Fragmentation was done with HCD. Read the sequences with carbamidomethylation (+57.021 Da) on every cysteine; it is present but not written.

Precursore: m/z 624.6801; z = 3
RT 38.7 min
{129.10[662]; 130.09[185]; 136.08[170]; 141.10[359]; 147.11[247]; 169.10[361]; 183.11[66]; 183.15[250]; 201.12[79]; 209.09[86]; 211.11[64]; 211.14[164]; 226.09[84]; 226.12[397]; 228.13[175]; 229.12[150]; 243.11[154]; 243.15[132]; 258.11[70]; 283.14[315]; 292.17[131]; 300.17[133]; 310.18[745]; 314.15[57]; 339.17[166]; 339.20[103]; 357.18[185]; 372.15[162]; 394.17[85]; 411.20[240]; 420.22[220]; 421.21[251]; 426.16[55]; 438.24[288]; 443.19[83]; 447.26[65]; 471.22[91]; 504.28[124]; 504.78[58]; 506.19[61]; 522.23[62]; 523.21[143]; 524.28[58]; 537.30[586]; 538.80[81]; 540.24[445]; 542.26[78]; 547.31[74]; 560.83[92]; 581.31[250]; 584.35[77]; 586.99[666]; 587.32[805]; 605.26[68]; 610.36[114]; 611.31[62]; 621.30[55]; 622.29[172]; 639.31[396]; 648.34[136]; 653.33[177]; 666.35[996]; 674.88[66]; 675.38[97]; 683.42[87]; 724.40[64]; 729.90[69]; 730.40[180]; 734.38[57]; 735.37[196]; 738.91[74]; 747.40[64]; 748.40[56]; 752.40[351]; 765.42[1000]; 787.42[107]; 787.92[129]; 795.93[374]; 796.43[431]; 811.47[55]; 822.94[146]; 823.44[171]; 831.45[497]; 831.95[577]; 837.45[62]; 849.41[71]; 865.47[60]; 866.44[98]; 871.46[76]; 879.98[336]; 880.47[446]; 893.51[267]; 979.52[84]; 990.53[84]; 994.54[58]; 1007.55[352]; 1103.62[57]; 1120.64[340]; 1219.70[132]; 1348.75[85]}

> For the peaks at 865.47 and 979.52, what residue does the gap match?
The gap amounts to 114.05; the matching residue is asparagine (N) at residue mass 114.04.

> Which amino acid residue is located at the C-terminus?
It is lysine (K).

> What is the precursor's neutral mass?
It is 1871.018 Da, since (m/z − 1.00728) × 3 gives that value.

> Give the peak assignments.
ion	m/z
y(1)	147.11
y(2)	310.18
y(3)	438.24
y(4)	537.30
y(5)	666.35
y(6)	765.42
y(7)	893.51
y(7)^2	447.26
y(8)	1007.55
y(8)^2	504.28
y(9)	1120.64
y(9)^2	560.83
y(10)	1219.70
y(10)^2	610.36
y(11)	1348.75
y(11)^2	674.88
y(12)^2	738.91
y(13)^2	795.93
y(14)^2	831.45
y(15)^2	879.98
y(15)^3	586.99
b(2)	211.14
b(5)	524.28
b(6)	653.33
b(7)	752.40
b(8)	865.47
b(9)	979.52
y(1)-H2O	129.10
y(1)-NH3	130.09
y(2)-H2O	292.17
y(3)-H2O	420.22
y(3)-NH3	421.21
y(3)-NH3^2	211.11
y(5)-H2O	648.34
y(6)-H2O	747.40
y(6)-NH3	748.40
y(8)-NH3	990.53
y(9)-NH3	1103.62
y(12)-H2O^2	729.90
y(12)-NH3^2	730.40
y(13)-NH3^2	787.42
y(14)-NH3^2	822.94
y(15)-NH3^2	871.46
b(7)-H2O	734.38
b(7)-NH3	735.37
a(2)	183.15
a(7)	724.40
internal-PA-CO	141.10
internal-PA	169.10
internal-EV-CO	201.12
internal-LN	228.13
internal-EV	229.12
internal-NQ	243.11
internal-NK	243.15
internal-QE	258.11
internal-PAN	283.14
internal-ANQ	314.15
internal-QEV-H2O	339.17
internal-QEV	357.18
internal-NQE	372.15
internal-PANQ	411.20
internal-ANQE	443.19
internal-PANQE	540.24
internal-PANQEV	639.31
imm(Y)	136.08
y(15)^3 13C	587.32
y(11)^2 13C	675.38
y(13)-NH3^2 13C	787.92
y(13)^2 13C	796.43
y(14)-NH3^2 13C	823.44
y(14)^2 13C	831.95
y(15)^2 13C	880.47

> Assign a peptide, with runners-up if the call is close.
IPANQEVLNKVEVQYK - almost certain, 99%